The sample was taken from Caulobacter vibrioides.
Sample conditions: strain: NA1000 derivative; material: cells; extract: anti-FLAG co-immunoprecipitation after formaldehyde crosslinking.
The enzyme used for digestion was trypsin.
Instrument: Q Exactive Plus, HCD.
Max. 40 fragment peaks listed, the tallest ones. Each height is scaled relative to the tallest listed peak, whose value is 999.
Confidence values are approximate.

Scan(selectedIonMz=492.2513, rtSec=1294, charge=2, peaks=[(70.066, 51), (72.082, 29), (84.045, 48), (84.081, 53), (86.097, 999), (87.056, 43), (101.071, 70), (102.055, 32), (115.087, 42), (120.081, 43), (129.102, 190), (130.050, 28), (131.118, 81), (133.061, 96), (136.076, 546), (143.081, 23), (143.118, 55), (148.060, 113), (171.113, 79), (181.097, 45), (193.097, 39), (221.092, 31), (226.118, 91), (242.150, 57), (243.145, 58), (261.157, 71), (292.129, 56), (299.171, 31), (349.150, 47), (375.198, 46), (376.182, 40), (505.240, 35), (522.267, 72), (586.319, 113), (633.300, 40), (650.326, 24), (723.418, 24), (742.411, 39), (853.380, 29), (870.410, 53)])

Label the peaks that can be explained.
133.061: y1 +N; 261.157: y2 +K; 375.198: y3 +N; 522.267: y4 +F; 650.326: y5 +Q; 870.410: y7 +GY; 171.113: b2 +LG; 243.145: y2-H2O; 505.240: y4-NH3; 633.300: y5-NH3; 853.380: y7-NH3; 143.118: a2; 193.097: int GY-CO; 221.092: int GY; 292.129: int YQ; 349.150: int GYQ; 84.045: imm(Q-NH3); 84.081: imm(K-NH3); 86.097: imm(L/I); 87.056: imm(N); 101.071: imm(Q); 120.081: imm(F); 136.076: imm(Y)

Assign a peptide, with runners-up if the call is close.
LGYQFNKN
Certainty: 0.99
Other contenders: none

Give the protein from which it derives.
Outer membrane protein (CCNA_03609, A0A0H3CCM9), residues 71 to 78.

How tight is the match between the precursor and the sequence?
m/z calculated: 492.2509. Resulting error: +0.8 ppm.

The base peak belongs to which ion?
m/z 86.097 is labelled imm(L/I), which refers to the immonium ion of leucine or isoleucine.

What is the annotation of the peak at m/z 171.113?
The signal at m/z 171.113 corresponds to b2, namely the first 2 residues (LG), charge 1+.